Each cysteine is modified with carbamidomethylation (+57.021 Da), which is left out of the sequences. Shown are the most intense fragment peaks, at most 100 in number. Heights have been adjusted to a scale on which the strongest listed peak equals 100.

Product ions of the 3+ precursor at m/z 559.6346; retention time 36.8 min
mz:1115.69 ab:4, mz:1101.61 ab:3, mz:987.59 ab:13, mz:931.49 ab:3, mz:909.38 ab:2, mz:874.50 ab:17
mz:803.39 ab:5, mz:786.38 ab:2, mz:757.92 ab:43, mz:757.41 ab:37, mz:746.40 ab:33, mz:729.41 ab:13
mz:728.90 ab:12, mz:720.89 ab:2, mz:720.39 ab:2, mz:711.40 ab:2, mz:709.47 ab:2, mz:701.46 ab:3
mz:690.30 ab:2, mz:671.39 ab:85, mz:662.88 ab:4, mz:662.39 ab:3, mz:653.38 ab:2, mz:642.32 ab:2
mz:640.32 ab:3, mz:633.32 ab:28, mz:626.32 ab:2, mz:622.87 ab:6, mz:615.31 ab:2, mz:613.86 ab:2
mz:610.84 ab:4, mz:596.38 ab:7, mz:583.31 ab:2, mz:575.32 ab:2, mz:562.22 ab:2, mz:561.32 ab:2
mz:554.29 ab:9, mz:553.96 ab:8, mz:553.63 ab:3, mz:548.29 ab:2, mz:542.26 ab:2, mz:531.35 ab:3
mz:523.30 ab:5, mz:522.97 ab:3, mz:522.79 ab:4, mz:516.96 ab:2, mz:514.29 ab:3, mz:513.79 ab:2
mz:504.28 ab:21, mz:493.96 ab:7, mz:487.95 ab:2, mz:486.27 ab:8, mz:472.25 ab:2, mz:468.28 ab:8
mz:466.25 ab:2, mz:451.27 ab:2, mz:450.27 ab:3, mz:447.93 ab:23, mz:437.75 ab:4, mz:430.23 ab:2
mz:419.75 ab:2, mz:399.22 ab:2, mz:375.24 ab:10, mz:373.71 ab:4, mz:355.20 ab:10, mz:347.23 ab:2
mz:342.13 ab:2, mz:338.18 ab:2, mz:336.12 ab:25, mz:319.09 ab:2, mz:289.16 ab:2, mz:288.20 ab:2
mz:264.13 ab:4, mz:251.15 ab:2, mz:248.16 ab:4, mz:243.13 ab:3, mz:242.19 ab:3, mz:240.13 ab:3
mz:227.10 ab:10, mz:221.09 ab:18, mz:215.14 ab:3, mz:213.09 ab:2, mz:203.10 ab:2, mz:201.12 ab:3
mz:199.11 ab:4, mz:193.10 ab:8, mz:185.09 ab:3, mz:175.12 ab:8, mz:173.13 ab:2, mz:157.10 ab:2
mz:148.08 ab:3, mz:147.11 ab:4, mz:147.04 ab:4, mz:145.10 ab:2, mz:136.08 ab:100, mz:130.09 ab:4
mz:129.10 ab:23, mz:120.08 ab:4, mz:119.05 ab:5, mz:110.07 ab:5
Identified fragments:
175.12 → y(1) +R
288.20 → y(2) +L
375.24 → y(3) +S
504.28 → y(4) +E
633.32 → y(5) +E
746.40 → y(6) +L
373.71 → y(6)(2+)
874.50 → y(7) +K
437.75 → y(7)(2+)
987.59 → y(8) +L
1115.69 → y(9) +K
622.87 → y(10)(2+) +E
671.39 → y(11)(2+) +P
447.93 → y(11)(3+)
728.90 → y(12)(2+) +D
757.41 → y(13)(2+) +G
221.09 → b(2) +YG
336.12 → b(3) +D
562.22 → b(5) +PE
803.39 → b(7) +KL
931.49 → b(8) +K
466.25 → b(8)(2+)
522.79 → b(9)(2+) +L
486.27 → y(4)-18
615.31 → y(5)-18
613.86 → y(10)-18(2+)
662.39 → y(11)-18(2+)
720.39 → y(12)-17(2+)
513.79 → b(9)-18(2+)
193.10 → a(2)
553.63 → p-18(3+)
553.96 → p-17(3+)
173.13 → int SL-28
185.09 → int DP-28
199.11 → int PE-28
201.12 → int SL
213.09 → int DP
215.14 → int LE-28
227.10 → int PE
242.19 → int KL
243.13 → int LE
342.13 → int DPE
355.20 → int PEK
468.28 → int PEKL
596.38 → int PEKLK
136.08 → immonium Y
514.29 → b(9)-18(2+) isotope
523.30 → b(9)(2+) isotope
554.29 → p-17(3+) isotope
662.88 → y(11)-18(2+) isotope
720.89 → y(12)-17(2+) isotope
729.41 → y(12)(2+) isotope
757.92 → y(13)(2+) isotope
Assignment: YGDPEKLKLEESLR [very strong, 99%]
Elemental formula: C74H121N19O25
Explained intensity: 81%
Source protein: ATP-sensitive inward rectifier potassium channel 10 (KCNJ10, P78508)
Residues: 349-362
Species: Homo sapiens
Precursor neutral mass: 1675.882 Da
Stretches of unproven order: none

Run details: Sampled organism(s): Homo sapiens. The proteins underwent trypsin digestion. Fragmentation method: HCD.